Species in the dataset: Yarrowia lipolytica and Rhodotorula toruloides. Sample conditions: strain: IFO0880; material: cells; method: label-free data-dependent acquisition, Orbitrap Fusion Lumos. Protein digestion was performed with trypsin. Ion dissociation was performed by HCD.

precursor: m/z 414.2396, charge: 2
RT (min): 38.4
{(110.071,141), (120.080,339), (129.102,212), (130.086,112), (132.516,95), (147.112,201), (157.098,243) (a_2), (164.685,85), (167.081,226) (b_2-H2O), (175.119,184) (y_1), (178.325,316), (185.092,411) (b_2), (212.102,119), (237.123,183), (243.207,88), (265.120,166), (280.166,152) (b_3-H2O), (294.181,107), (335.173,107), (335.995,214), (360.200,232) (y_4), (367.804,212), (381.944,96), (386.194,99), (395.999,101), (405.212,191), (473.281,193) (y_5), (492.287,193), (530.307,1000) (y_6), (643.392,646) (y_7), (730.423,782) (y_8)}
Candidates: {"PSIGLAGGR": "99%"}
PTMs: none
Molecular formula: C35H62N12O11
Mass error: -1.8 ppm
Intensity explained: 55%
Cleavages seen: 6 of 8
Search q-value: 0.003
Order not fixed by the main ion series: A6-G8